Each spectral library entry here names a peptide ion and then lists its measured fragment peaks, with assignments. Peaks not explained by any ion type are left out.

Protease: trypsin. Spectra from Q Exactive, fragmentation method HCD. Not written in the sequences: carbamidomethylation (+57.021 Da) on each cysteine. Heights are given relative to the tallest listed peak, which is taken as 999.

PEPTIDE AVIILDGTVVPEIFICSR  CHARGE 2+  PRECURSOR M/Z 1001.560
143.118	51	a2
171.113	240	b2
175.119	106	y1
199.181	82	int. II-CO
213.160	31	int. VI
227.176	102	int. II
262.151	54	y2
284.198	574	b3
326.243	37	int. VII
369.286	76	a4
397.285	285	b4
422.186	49	y3
510.368	78	b5
535.268	48	y4
682.336	85	y5
765.454	86	b8-H2O
795.429	119	y6
864.526	69	b9-H2O
1021.518	999	y8
1120.588	543	y9
1201.648	96	y10-H2O
1219.658	280	y10
1320.703	61	y11
1321.699	86	y11+i
1377.716	292	y12
1474.745	114	y13-H2O
1492.760	211	y13
1493.752	215	y13+i
1605.829	158	y14
Confidence: high

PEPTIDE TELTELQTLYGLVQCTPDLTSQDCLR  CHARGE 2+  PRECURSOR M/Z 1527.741
344.182	233	b3
556.263	268	b5-H2O
574.268	364	b5
687.363	347	b6
778.353	353	y6
916.457	284	b8
992.486	417	y8
1011.538	322	b9-H2O
1204.559	999	y10
1305.622	346	y11
1465.637	634	y12
1576.671	395	y13-NH3
1593.715	798	y13
1692.768	633	y14
1862.878	636	y16
2025.920	385	y17
Confidence: high

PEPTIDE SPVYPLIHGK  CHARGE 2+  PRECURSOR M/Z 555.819
84.081	85	immonium K-NH3
86.096	161	immonium L/I
110.071	146	immonium H
129.103	51	y1-H2O
136.076	240	immonium Y
157.097	524	a2
185.092	894	b2
204.134	216	y2
266.151	193	b3-H2O
284.160	675	b3
323.182	104	y3-H2O
332.710	123	y6^2
341.193	593	y3
360.191	83	int. PVY
374.208	51	int. YPL
419.228	162	a4
447.223	151	b4
454.276	105	y4
461.287	95	int. PLIH
512.304	74	y9^2
567.365	115	y5
664.414	999	y6
827.476	429	y7
926.545	144	y8
Confidence: high

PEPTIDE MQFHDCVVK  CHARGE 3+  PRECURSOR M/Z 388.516
84.045	341	immonium Q-NH3
84.081	641	immonium K-NH3
101.071	77	immonium Q
104.053	999	immonium M
110.072	443	immonium H
120.081	448	immonium F
129.103	715	y1-H2O
130.087	405	y1-NH3
147.113	505	y1
173.129	239	y3^2
246.182	133	y2
260.108	73	b2
379.187	209	y6^2
452.722	79	y7^2
505.283	58	y4
507.746	114	y8-H2O^2
508.242	172	y8-NH3^2
620.311	128	y5
757.371	74	y6
Confidence: high

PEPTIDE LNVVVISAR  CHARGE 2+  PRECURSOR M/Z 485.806
72.081	374	immonium V
86.096	793	immonium L/I
158.093	36	y1-NH3
171.149	94	int. VV-CO
173.129	28	int. IS-CO
175.119	110	y1
183.113	127	int. IS-H2O
186.123	109	int. NV-CO
199.144	92	int. VV
200.140	78	a2
201.123	22	int. IS
211.107	167	b2-NH3
214.120	65	int. NV
228.134	999	b2
246.156	43	y2
282.181	135	int. VIS-H2O
298.212	31	int. VVV
299.208	18	a3
300.192	34	int. VIS
310.174	22	b3-NH3
313.187	36	int. NVV
316.160	63	y3-NH3
327.203	276	b3
333.187	110	y3
409.242	17	b4-NH3
426.270	32	b4
429.248	30	y4-NH3
446.272	267	y4
545.340	743	y5
644.409	614	y6
708.428	38	b7-NH3
743.475	240	y7
857.517	41	y8
Confidence: high